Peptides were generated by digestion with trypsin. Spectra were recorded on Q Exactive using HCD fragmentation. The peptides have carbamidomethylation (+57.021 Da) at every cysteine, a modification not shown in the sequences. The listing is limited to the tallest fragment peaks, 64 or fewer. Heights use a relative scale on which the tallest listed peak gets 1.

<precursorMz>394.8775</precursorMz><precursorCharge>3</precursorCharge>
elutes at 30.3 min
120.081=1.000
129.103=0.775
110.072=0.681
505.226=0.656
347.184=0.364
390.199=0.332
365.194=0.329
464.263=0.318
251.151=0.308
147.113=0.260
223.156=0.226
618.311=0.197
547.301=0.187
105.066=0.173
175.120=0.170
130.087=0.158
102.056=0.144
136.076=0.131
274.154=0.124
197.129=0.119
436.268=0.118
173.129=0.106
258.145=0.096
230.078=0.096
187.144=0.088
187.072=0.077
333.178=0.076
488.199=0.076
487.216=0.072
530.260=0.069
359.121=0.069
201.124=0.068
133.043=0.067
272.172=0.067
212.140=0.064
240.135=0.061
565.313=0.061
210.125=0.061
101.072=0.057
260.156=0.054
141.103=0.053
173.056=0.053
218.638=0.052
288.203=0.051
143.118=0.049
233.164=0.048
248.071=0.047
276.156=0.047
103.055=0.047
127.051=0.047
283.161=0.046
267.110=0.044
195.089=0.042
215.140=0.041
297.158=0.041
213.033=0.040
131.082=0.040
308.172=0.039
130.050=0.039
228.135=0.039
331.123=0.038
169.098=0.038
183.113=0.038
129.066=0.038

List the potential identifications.
HINVTIN[+0.9840]GGEK, confident, 99%

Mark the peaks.
102.056 -> Imm-E; 110.072 -> Imm-H; 129.103 -> y1-H2O; 130.087 -> y1-NH3; 147.113 -> y1; 173.056 -> internal N[+0.9840]G; 173.129 -> internal VT-CO; 183.113 -> internal VT-H2O; 187.072 -> internal GE; 187.144 -> internal TI-CO; 197.129 -> internal TI-H2O; 201.124 -> internal VT; 215.140 -> internal TI; 223.156 -> a2; 228.135 -> internal IN; 230.078 -> internal N[+0.9840]GG; 251.151 -> b2; 258.145 -> y2-H2O; 274.154 -> b5-H2O^2; 276.156 -> y2; 283.161 -> b5^2; 333.178 -> y3; 347.184 -> b3-H2O; 359.121 -> internal N[+0.9840]GGE; 365.194 -> b3; 390.199 -> y4; 436.268 -> a4; 464.263 -> b4; 487.216 -> y5-H2O; 488.199 -> y5-NH3; 505.226 -> y5; 547.301 -> b5-H2O; 565.313 -> b5; 618.311 -> y6

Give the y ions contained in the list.
y1, y2, y3, y4, y5 and y6.